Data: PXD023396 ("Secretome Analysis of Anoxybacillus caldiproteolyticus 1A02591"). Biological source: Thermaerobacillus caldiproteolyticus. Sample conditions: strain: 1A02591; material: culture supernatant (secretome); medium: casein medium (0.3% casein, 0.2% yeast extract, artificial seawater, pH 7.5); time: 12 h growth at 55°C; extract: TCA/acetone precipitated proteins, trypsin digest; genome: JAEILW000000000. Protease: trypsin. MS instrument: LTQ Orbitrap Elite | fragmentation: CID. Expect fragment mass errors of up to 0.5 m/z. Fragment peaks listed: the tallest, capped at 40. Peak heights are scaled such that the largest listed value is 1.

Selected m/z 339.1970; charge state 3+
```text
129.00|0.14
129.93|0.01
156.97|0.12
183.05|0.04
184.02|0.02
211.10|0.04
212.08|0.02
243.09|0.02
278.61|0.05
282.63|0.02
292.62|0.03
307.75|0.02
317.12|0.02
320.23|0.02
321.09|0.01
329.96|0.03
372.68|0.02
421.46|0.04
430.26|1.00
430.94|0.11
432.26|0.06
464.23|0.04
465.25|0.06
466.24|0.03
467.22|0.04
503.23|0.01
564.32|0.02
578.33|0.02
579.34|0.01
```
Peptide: GVDKLADAVK, almost certain
Modifications: none | Theoretical neutral mass: 1014.5710 Da | Intensity explained: 68% | Cleavages seen: 5 of 9 | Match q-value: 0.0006 | Organism: Thermaerobacillus caldiproteolyticus | Order taken from the database: G1-V2, K4-L5, A8-K10
Peak labels:
```text
129.00|0.14 a2 or y1-H2O
129.93|0.01 ?
156.97|0.12 b2
183.05|0.04 ?
184.02|0.02 ?
211.10|0.04 ?
212.08|0.02 ?
243.09|0.02 ?
278.61|0.05 ?
282.63|0.02 ?
292.62|0.03 b6²⁺
307.75|0.02 ?
317.12|0.02 y3
320.23|0.02 ?
321.09|0.01 ?
329.96|0.03 ?
372.68|0.02 y7²⁺
421.46|0.04 ?
430.26|1.00 y8²⁺
430.94|0.11 ?
432.26|0.06 y4
464.23|0.04 ?
465.25|0.06 ?
466.24|0.03 ?
467.22|0.04 ?
503.23|0.01 y5
564.32|0.02 ?
578.33|0.02 ?
579.34|0.01 ?
```